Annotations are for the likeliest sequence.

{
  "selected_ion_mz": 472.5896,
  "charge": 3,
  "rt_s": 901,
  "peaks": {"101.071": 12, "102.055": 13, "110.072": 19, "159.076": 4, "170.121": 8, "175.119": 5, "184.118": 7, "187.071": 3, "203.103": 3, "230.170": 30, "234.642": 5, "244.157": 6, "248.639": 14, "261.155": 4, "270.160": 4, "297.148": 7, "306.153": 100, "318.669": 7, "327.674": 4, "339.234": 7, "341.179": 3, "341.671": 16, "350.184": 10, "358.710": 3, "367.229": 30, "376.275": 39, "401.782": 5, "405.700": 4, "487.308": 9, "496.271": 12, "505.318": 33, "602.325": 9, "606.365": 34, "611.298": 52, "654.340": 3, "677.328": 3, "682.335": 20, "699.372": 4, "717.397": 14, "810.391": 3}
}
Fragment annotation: 376.275 -> y1 +K[TMT6plex], 505.318 -> y2 +E, 606.365 -> y3 +T, 367.229 -> b1 +[TMT6plex]-H, 184.118 -> b1++, 496.271 -> b2 +E, 248.639 -> b2++, 611.298 -> b3 +N[Deamidated], 306.153 -> b3++, 682.335 -> b4 +A, 341.671 -> b4++, 810.391 -> b5 +Q, 405.700 -> b5++, 487.308 -> y2-H2O, 244.157 -> y2-H2O++, 717.397 -> y4-NH3, 358.710 -> y4-H2O++, 297.148 -> b3-H2O++, 339.234 -> a1, 654.340 -> a4, 159.076 -> int(N[Deamidated]A-CO), 187.071 -> int(N[Deamidated]A), 101.071 -> imm. Q, 102.055 -> imm. E, 110.072 -> imm. H, 230.170 -> whole tag
Sequences that fit: {"[TMT6plex]-HEN[Deamidated]AQTEK[TMT6plex]": "99%"}
Modifications: a TMT 6/10/11-plex tag on the N-terminus, deamidation on N3 and a TMT 6/10/11-plex tag on K8; Molecular formula: C54[13C]8H100N14[15N]2O21; Monoisotopic mass: 1414.7458 Da; Precursor mass error: +0.8 ppm; Matched intensity: 87%; Source protein: Blood group Rh(D) polypeptide (Rhd, O88298); Protein positions: 199-206; Order not shown by the fragments: none

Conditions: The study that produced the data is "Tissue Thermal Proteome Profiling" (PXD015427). The origin of the sample is Rattus norvegicus. The sample was digested using trypsin. Acquisition details: instrument Q Exactive, fragmentation HCD.